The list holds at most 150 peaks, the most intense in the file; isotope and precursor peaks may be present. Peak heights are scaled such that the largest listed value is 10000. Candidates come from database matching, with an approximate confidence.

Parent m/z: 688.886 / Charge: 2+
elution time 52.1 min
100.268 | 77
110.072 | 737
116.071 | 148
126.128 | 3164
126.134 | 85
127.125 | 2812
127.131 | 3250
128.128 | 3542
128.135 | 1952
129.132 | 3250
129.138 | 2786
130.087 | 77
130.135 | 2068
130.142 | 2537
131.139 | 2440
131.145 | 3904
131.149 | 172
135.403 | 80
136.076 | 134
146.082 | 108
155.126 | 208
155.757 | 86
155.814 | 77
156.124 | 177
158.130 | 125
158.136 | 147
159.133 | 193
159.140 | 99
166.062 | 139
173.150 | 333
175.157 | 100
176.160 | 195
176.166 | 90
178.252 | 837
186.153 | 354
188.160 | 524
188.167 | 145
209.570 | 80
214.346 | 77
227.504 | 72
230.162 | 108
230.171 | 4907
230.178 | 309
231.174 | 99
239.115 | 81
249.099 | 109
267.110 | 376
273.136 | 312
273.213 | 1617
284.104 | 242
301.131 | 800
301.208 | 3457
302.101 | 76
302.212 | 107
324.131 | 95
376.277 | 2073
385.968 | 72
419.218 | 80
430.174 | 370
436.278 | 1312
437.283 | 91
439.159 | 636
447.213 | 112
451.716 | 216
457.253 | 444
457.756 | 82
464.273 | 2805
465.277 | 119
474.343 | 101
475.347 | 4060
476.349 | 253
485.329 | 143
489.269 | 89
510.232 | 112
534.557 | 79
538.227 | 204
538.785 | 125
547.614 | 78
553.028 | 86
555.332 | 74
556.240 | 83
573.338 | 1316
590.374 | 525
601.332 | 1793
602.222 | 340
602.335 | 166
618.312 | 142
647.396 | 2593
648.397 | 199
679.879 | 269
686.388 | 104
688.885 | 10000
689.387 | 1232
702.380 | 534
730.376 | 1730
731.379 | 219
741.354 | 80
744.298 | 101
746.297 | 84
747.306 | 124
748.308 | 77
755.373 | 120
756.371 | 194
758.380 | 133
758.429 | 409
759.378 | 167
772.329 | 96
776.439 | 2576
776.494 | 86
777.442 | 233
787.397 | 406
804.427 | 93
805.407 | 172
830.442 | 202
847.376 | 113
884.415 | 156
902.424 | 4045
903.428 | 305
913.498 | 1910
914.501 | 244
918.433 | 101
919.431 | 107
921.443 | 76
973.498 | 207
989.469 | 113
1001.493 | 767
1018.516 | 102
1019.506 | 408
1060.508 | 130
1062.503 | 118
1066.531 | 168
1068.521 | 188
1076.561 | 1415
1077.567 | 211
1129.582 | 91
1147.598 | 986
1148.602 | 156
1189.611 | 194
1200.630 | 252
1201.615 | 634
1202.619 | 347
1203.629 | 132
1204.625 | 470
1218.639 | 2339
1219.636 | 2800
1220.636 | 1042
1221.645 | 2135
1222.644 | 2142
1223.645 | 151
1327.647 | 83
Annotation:
376.277 → y1+
475.347 → y2+
590.374 → y3+
647.396 → y4+
776.439 → y5+
913.498 → y6+
457.253 → y6++
1076.561 → y7+
538.785 → y7++
301.208 → b1+
464.273 → b2+
601.332 → b3+
730.376 → b4+
787.397 → b5+
902.424 → b6+
451.716 → b6++
1001.493 → b7+
758.429 → y5-H2O+
884.415 → b6-H2O+
273.213 → a1+
436.278 → a2+
573.338 → a3+
702.380 → a4+
973.498 → a7+
679.879 → parent-H2O++
688.885 → parent++
239.115 → int. HE-CO
249.099 → int. HE-H2O
267.110 → int. HE
273.136 → int. YH-CO
301.131 → int. YH
302.101 → int. EGD
324.131 → int. HEG
430.174 → int. YHE
439.159 → int. HEGD
110.072 → immonium H
136.076 → immonium Y
230.171 → cleaved tag
126.128 → reporter ion
126.134 → reporter ion
127.125 → reporter ion
127.131 → reporter ion
128.128 → reporter ion
128.135 → reporter ion
129.132 → reporter ion
129.138 → reporter ion
130.135 → reporter ion
130.142 → reporter ion
131.139 → reporter ion
131.145 → reporter ion
131.149 → reporter ion
231.174 → cleaved tag 13C
302.212 → b1+ 13C
437.283 → a2+ 13C
457.756 → y6++ 13C
465.277 → b2+ 13C
476.349 → y2+ 13C
602.335 → b3+ 13C
648.397 → y4+ 13C
689.387 → parent++ 13C
731.379 → b4+ 13C
777.442 → y5+ 13C
903.428 → b6+ 13C
914.501 → y6+ 13C
1077.567 → y7+ 13C
Sequence: (+229.16)-AYHEGDVK(+229.16) (confidence 99%)
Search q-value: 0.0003
Protein's organism: Desulfitobacterium hafniense
Precursor neutral mass: 1375.757 Da

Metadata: Sampled organism(s): Desulfitobacterium hafniense DCB-2. Recorded for this sample: strain: DCB-2; material: cells; extract: OFF-Gel peptide fraction; fraction: 05. Proteolysis was carried out with trypsin. The instrument was Orbitrap Fusion Lumos, and the fragmentation method was HCD.